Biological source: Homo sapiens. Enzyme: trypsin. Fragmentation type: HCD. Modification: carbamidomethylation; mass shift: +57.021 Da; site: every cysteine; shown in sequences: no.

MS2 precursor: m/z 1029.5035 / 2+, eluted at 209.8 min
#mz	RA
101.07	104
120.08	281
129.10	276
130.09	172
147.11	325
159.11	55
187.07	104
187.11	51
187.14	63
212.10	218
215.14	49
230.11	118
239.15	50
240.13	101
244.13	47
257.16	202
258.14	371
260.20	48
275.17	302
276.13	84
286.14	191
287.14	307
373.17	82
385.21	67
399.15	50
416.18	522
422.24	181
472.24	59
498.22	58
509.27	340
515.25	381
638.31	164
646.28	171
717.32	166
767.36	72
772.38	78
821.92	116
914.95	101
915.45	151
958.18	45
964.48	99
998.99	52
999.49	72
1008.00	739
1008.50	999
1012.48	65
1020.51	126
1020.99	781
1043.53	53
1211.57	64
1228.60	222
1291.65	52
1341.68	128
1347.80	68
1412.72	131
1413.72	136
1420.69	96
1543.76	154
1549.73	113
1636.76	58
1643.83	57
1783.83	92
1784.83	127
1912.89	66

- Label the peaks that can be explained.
  147.11 y1 +K, 275.17 y2 +Q, 422.24 y3 +F, 509.27 y4 +S, 638.31 y5 +E, 767.36 y6 +E, 1228.60 y10, 1341.68 y11 +I, 1412.72 y12 +A, 1543.76 y13 +M, 772.38 y13^2, 821.92 y14^2 +V, 914.95 y16^2 +GE, 964.48 y17^2 +V, 230.11 b2 +[Carbamyl]-SV, 287.14 b3 +G, 416.18 b4 +E, 515.25 b5 +V, 646.28 b6 +M, 717.32 b7 +A, 1043.53 b10 +IGR, 1291.65 b12 +TF, 1420.69 b13 +E, 1549.73 b14 +E, 1636.76 b15 +S, 1783.83 b16 +F, 129.10 y1-18, 130.09 y1-17, 257.16 y2-18, 258.14 y2-17, 1211.57 y10-17, 212.10 b2-18, 1020.99 precursor-17^2, 187.07 int. GE, 276.13 int. FQ, 286.14 int. VGE, 385.21 int. VGEV, 101.07 imm Q, 120.08 imm F, 915.45 y16^2 isotope, 1413.72 y12 isotope, 1784.83 b16 isotope

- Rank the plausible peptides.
  [Carbamyl]-SVGEVMAIGRTFEESFQK
Match confidence: high, 99%

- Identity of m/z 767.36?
  For m/z 767.36, the assignment is y6: the last 6 residues (EESFQK), charge 1+.

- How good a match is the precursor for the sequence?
  Computed m/z 1029.5017, giving +1.8 ppm error.

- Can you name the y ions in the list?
  y1, y2, y3, y4, y5, y6, y10, y11, y12, y13, y14, y16 and y17.

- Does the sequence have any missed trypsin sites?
  n = 1; after R10.